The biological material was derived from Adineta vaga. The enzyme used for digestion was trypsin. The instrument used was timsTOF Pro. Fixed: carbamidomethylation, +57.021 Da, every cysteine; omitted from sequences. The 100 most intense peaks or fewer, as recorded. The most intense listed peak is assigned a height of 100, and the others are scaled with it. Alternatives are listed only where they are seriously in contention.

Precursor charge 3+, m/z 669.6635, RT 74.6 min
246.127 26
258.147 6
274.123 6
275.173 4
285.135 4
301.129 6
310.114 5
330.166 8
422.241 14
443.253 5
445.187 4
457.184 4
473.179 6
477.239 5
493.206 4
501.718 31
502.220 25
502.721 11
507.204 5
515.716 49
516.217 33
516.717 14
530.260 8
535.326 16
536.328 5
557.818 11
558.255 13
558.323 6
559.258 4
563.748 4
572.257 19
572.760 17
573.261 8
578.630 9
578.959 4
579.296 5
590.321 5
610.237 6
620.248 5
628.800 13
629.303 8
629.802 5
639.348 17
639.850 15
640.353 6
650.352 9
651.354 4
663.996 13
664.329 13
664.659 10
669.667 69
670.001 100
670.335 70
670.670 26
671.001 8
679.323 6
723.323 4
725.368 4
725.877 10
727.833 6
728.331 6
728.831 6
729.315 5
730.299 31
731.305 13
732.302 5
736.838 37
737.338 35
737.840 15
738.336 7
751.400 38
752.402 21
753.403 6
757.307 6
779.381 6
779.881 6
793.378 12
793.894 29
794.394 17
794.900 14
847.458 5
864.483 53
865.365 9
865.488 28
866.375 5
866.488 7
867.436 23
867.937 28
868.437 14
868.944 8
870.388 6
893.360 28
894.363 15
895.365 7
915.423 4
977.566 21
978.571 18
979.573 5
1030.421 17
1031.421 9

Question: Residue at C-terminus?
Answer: Lysine (K).

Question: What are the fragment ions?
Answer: y2 275.173, y3 422.241, y4 535.326, y5 650.352, y6 751.400, y7 864.483, y8 977.566, y9(2+) 557.818, y10(2+) 639.348, y12(2+) 725.368, y13(2+) 793.894, y14(2+) 867.436, y14(3+) 578.630, b2 274.123, b4 558.255, b6 730.299, b7 893.360, b8 1030.421, b8(2+) 515.716, b9(2+) 572.257, b10(2+) 628.800, b11(2+) 679.323, b12(2+) 736.838, b13(2+) 793.378, y2-NH3 258.147, y7-NH3 847.458, b12-H2O(2+) 727.833, a2 246.127, a7 865.365, precursor-NH3(3+) 663.996, precursor(3+) 669.667, internal-FH 285.135, internal-YH 301.129, internal-HGD 310.114, internal-LTD 330.166, internal-ILTD 443.253, internal-FHGD 457.184, internal-HGDY 473.179, internal-TDIF 477.239, b8(2+) iso1 516.217, b8(2+) iso2 516.717, y4 iso1 536.328, y9(2+) iso1 558.323, b4 iso1 559.258, b9(2+) iso1 572.760, b9(2+) iso2 573.261, y14(3+) iso1 578.959, y14(3+) iso2 579.296, b10(2+) iso1 629.303, b10(2+) iso2 629.802, y10(2+) iso1 639.850, y10(2+) iso2 640.353, y5 iso1 651.354, precursor-NH3(3+) iso1 664.329, precursor-NH3(3+) iso2 664.659, precursor(3+) iso1 670.001, precursor(3+) iso2 670.335, precursor(3+) iso3 670.670, b12-H2O(2+) iso1 728.331, b12-H2O(2+) iso2 728.831, b6 iso1 731.305, b6 iso2 732.302, b12(2+) iso1 737.338, b12(2+) iso2 737.840, b12(2+) iso3 738.336, y6 iso1 752.402, y6 iso2 753.403, y13(2+) iso1 794.394, y13(2+) iso2 794.900, y7 iso1 865.488, a7 iso1 866.375, y7 iso2 866.488, y14(2+) iso1 867.937, y14(2+) iso2 868.437, y14(2+) iso3 868.944, b7 iso1 894.363, b7 iso2 895.365, y8 iso1 978.571, y8 iso2 979.573, b8 iso1 1031.421

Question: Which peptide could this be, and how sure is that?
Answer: CIFHGDYHILTDIFQK
How sure: 99%